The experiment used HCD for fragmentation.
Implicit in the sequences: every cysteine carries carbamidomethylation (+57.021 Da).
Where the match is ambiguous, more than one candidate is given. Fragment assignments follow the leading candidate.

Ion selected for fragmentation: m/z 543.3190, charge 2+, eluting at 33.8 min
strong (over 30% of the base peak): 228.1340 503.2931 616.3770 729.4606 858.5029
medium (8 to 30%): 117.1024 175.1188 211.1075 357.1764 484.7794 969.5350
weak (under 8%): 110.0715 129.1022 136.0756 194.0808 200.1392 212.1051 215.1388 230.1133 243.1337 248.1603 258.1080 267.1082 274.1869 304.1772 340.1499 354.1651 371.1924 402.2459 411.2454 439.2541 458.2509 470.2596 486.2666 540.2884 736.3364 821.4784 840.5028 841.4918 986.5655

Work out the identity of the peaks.
m/z 175.12: y1
m/z 200.14: a2
m/z 211.11: b2-17
m/z 215.14: internal IT
m/z 228.13: b2
m/z 230.11: internal TQ
m/z 243.13: internal EL
m/z 258.11: internal QE
m/z 274.19: y2
m/z 340.15: b3-17
m/z 357.18: b3
m/z 371.19: internal QEL
m/z 402.25: y3
m/z 470.26: b4
m/z 484.78: y8-18^2
m/z 486.27: y4-17
m/z 503.29: y4
m/z 616.38: y5
m/z 729.46: y6
m/z 858.50: y7
m/z 969.54: y8-17
m/z 986.57: y8

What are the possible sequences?
VQELITQVR (very strong)

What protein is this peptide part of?
Signal recognition particle subunit SRP68 (SRP68, Q9UHB9), residues 513 to 521.